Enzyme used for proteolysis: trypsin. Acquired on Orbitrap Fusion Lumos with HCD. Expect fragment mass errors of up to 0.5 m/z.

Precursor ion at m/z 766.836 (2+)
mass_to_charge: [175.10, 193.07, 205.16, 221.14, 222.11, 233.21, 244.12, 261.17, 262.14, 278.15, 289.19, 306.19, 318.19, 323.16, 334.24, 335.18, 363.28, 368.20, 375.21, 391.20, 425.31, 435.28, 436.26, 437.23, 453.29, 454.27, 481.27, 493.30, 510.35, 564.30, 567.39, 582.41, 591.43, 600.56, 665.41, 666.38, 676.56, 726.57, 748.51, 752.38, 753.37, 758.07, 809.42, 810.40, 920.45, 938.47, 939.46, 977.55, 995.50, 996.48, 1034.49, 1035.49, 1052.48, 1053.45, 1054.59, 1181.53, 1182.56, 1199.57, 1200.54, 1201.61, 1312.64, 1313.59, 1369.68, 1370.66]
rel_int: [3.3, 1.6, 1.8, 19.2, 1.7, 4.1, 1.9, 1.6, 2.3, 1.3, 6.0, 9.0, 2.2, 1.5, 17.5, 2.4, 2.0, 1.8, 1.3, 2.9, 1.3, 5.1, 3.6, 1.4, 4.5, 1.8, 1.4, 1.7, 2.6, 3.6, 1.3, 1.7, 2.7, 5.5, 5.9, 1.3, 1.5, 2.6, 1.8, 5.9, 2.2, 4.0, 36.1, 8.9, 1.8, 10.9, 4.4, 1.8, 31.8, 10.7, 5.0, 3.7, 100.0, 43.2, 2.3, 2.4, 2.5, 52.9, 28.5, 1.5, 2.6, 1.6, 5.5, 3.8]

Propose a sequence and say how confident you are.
{"YGLFGGEGSTEEMR": "99%"}

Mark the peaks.
- 175.10: y1
- 221.14: b2
- 289.19: y2-NH3
- 306.19: y2
- 334.24: b3
- 435.28: y3
- 453.29: a4
- 481.27: b4
- 510.35: a5
- 564.30: y4
- 591.43: y11-H2O++
- 600.56: y11++
- 665.41: y5
- 666.38: y5 M+1
- 752.38: y6
- 753.37: y6 M+1
- 758.07: p-H2O++
- 809.42: y7
- 810.40: y7 M+1
- 920.45: y8-H2O
- 938.47: y8
- 939.46: y8 M+1
- 995.50: y9
- 996.48: y9 M+1
- 1034.49: y10-H2O
- 1052.48: y10
- 1053.45: y10 M+1
- 1181.53: y11-H2O
- 1182.56: y11-NH3
- 1199.57: y11
- 1200.54: y11 M+1
- 1312.64: y12
- 1313.59: y12 M+1
- 1369.68: y13
- 1370.66: y13 M+1

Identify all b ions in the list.
b2, b3 and b4.